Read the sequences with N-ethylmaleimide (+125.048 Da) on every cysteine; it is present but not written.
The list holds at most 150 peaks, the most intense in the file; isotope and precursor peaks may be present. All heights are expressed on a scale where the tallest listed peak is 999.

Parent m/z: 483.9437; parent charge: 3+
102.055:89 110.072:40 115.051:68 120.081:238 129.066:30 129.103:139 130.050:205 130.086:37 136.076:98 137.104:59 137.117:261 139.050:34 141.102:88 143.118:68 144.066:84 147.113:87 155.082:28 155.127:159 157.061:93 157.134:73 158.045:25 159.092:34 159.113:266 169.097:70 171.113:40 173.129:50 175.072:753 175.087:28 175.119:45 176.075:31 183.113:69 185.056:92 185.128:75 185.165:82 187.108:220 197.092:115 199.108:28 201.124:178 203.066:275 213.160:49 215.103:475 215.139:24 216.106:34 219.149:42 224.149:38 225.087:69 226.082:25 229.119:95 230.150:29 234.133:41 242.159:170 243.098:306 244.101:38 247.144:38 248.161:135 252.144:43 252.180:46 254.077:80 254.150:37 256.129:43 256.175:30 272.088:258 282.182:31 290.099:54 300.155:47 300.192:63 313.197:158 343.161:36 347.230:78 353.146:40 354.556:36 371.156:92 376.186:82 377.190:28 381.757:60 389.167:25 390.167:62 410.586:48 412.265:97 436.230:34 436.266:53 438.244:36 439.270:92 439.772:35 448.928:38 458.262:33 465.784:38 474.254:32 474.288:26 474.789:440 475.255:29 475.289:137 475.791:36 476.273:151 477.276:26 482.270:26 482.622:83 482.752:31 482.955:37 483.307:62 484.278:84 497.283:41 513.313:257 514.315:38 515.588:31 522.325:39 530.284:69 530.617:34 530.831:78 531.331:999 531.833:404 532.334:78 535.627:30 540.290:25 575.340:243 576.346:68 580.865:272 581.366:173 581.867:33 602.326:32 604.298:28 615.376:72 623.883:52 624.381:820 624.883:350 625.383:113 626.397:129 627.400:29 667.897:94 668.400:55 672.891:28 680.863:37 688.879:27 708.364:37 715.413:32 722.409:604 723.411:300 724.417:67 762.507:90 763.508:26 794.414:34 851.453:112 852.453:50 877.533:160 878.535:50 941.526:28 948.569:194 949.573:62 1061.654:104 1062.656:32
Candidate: DSSVLADK[Label:13C(6)15N(2)]ITVASK[Label:13C(6)15N(2)]
ID confidence: 99%
Modifications: a heavy SILAC label on K8 and a heavy SILAC label on K14; Precursor error: +2.4 ppm; Explained intensity: 59%; Backbone bonds with an ion: 13 of 13; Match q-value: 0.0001; Protein: Dolichyl-diphosphooligosaccharide--protein glycosyltransferase subunit 2 (OstDelta, Q7K110); Position in protein: 319-332; Neutral mass: 1448.809 Da
Labelled peaks: 155.127 [y(1)], 242.159 [y(2)], 313.197 [y(3)], 412.265 [y(4)], 513.313 [y(5)], 626.397 [y(6)], 762.507 [y(7)], 381.757 [y(7)++], 877.533 [y(8)], 439.270 [y(8)++], 948.569 [y(9)], 474.789 [y(9)++], 1061.654 [y(10)], 531.331 [y(10)++], 580.865 [y(11)++], 624.381 [y(12)++], 667.897 [y(13)++], 203.066 [b(2)], 290.099 [b(3)], 389.167 [b(4)], 137.117 [y(1)-H2O], 224.149 [y(2)-H2O], 465.784 [y(9)-H2O++], 522.325 [y(10)-H2O++], 615.376 [y(12)-H2O++], 185.056 [b(2)-H2O], 272.088 [b(3)-H2O], 371.156 [b(4)-H2O], 175.072 [a(2)], 143.118 [internal VA-CO], 157.134 [internal LA-CO], 159.113 [internal SV-CO], 169.097 [internal SV-H2O], 171.113 [internal VA], 173.129 [internal TV-CO], 183.113 [internal TV-H2O], 185.128 [internal LA], 185.165 [internal VL-CO], 187.108 [internal SV], 201.124 [internal TV], 213.160 [internal VL], 215.139 [internal IT], 252.144 [internal DK[Label:13C(6)15N(2)]], 282.182 [internal SVL-H2O], 300.155 [internal LAD], 300.192 [internal SVL], 436.266 [internal LADK[Label:13C(6)15N(2)]], 176.075 [a(2) M+1], 439.772 [y(8)++ M+1], 475.289 [y(9)++ M+1], 475.791 [y(9)++ M+2], 514.315 [y(5) M+1], 531.833 [y(10)++ M+1], 532.334 [y(10)++ M+2], 581.366 [y(11)++ M+1], 581.867 [y(11)++ M+2], 624.883 [y(12)++ M+1], 625.383 [y(12)++ M+2], 627.400 [y(6) M+1], 668.400 [y(13)++ M+1], 763.508 [y(7) M+1], 878.535 [y(8) M+1], 949.573 [y(9) M+1], 1062.656 [y(10) M+1]

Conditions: The analysed material came from Drosophila melanogaster. Sample details: strain: S2R+; material: cells; silac mix: Hakai knockdown (heavy) vs lacZ control knockdown (light), forward. Proteins were cut into peptides with trypsin. Which instrument and fragmentation? Q Exactive Plus and HCD.